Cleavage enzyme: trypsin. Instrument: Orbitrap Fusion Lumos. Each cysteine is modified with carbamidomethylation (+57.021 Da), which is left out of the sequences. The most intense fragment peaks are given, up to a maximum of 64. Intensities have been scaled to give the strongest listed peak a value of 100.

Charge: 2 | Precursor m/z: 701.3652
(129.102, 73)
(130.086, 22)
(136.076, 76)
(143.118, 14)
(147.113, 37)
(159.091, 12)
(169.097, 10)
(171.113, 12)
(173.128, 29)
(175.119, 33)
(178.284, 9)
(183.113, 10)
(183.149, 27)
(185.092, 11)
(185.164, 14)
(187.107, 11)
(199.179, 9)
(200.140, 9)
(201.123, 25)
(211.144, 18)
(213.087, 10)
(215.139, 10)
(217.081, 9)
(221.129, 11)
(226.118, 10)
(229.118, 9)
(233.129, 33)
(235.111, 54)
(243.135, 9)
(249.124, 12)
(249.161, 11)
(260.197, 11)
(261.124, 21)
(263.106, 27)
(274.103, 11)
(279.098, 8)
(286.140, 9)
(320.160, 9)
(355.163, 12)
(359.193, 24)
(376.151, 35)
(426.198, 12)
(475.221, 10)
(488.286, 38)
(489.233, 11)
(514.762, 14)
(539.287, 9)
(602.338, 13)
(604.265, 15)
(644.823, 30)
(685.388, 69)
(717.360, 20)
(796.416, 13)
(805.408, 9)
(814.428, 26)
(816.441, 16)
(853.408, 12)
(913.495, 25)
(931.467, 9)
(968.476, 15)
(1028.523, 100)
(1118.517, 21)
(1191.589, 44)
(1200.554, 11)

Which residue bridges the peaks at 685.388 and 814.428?
For a gap of 129.040, the match is glutamate (E), with residue mass 129.043.

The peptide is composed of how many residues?
The peptide has 12 residues.

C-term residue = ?
The residue is lysine (K).

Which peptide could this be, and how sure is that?
LPYDVEPEQALK (confidence 99%)

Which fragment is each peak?
129.102 = y1-H2O; 130.086 = y1-NH3; 136.076 = immonium Y; 147.113 = y1; 183.149 = a2; 211.144 = b2; 260.197 = y2; 355.163 = int(PEQ); 376.151 = int(PYD); 426.198 = int(PEQA); 475.221 = int(PYDV); 489.233 = b4; 514.762 = y9(2+); 644.823 = y11(2+); 685.388 = y6; 796.416 = y7-H2O; 814.428 = y7; 913.495 = y8; 1028.523 = y9; 1191.589 = y10

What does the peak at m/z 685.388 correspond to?
Peak m/z 685.388 -> y6: the last 6 residues (PEQALK), charge 1+.

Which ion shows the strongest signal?
For m/z 1028.523, the assignment is y9: the last 9 residues (DVEPEQALK), charge 1+.

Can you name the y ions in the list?
y1, y2, y6, y7, y8, y9, y10 and y11.